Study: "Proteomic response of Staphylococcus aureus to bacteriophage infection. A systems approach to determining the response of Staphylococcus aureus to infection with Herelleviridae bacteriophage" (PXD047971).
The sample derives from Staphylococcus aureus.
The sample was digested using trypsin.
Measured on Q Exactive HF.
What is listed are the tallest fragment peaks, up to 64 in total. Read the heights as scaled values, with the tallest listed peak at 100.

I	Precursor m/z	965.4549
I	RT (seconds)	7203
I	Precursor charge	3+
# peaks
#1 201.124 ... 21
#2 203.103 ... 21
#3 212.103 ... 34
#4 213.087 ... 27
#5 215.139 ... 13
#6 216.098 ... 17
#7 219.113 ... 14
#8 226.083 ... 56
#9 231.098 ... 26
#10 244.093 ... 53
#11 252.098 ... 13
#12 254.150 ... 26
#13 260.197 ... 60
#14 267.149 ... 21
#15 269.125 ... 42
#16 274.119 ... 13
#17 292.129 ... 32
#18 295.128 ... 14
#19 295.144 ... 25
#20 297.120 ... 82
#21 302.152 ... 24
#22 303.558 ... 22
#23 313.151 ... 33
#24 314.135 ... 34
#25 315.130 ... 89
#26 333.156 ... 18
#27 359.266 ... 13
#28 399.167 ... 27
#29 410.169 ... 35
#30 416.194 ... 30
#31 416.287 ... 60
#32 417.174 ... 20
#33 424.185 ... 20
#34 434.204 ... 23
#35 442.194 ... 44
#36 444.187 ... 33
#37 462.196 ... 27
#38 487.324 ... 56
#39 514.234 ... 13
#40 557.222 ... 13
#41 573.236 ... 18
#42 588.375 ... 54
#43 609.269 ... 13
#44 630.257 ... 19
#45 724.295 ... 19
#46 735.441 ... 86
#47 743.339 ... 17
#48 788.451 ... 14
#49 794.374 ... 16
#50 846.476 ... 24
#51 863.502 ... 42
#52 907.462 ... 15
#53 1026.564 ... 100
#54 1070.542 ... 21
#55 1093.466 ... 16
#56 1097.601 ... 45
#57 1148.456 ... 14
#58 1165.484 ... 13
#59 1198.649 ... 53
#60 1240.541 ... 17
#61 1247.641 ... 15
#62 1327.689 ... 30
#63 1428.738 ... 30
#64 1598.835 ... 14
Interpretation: ENAFFDPNTEMGLTETAYQFTAGVLK
Certainty: 99%
Chemical formula: C130H192N30O43S | Calculated monoisotopic mass: 2893.3480 Da | Bond coverage: 19 of 25 | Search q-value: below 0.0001 | Order not shown by the fragments: E1-N2, P7-E10, G12-L13, L25-K26
Identified fragments:
y9 1026.564
b3 315.130
y7 735.441
b3-H2O 297.120
y4 416.287
y2 260.197
b2-H2O 226.083
y5 487.324
y6 588.375
y11 1198.649
b2 244.093
y10 1097.601
int(PNTE) 442.194
y8 863.502
int(FFD) 410.169
int(PN) 212.103
int(PNT) 313.151
b4-H2O 444.187
int(YQ) 292.129
y12 1327.689
y13 1428.738
b4 462.196
int(DP) 213.087
int(TE) 231.098
int(FF) 295.144
y8-NH3 846.476
int(MGL) 302.152
a4 434.204
int(FF-CO) 267.149
int(TE-CO) 203.103
b6 724.295
int(PNTEMG) 630.257
int(NAF) 333.156
int(PNTEM) 573.236
a2 216.098
y15 1598.835
int(AF) 219.113
b10-NH3 1148.456
int(LT) 215.139
b10 1165.484
b5 609.269
y3 359.266